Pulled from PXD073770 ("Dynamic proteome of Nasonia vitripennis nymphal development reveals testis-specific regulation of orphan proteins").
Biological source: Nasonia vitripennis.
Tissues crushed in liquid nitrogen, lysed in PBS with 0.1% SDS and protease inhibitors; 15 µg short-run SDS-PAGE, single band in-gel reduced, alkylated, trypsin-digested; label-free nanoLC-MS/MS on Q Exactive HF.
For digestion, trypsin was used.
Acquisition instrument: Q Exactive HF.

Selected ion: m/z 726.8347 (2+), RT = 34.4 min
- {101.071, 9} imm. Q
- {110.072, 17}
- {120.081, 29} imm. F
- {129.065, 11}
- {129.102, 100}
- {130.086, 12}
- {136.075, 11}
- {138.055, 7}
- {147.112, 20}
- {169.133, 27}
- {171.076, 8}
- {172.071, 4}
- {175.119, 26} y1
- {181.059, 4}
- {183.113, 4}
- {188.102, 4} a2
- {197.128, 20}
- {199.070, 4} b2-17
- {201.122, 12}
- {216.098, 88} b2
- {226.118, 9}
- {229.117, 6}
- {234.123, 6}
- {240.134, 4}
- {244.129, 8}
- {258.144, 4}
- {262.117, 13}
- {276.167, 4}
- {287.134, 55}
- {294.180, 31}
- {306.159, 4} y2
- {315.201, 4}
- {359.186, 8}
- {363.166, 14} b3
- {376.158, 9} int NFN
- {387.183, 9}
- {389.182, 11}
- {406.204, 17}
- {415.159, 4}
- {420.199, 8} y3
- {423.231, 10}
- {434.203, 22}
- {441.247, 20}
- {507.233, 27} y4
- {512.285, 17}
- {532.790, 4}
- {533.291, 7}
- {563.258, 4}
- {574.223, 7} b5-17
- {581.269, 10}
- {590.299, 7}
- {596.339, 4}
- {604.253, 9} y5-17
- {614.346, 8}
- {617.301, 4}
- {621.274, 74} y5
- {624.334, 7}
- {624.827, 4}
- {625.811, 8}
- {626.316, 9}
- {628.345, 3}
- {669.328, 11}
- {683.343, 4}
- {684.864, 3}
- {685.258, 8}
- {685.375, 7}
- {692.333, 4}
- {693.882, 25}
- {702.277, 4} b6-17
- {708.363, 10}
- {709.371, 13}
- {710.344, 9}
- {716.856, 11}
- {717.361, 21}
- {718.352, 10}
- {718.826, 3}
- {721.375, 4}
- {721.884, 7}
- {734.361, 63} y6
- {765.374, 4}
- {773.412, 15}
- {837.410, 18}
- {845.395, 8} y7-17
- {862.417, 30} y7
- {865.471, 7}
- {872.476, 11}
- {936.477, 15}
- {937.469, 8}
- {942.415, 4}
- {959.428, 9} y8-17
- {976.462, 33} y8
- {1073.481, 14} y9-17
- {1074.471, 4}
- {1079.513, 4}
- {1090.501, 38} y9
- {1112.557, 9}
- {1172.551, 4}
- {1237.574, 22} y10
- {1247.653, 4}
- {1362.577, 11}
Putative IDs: {"TNFNNQINSNMR": "99%"}
Formula: C58H93N21O21S
Monoisotopic mass: 1451.6576 Da
Mass error: -1.9 ppm
Backbone bonds with an ion: 10 of 11
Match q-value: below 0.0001
Order taken from the database: T1-N2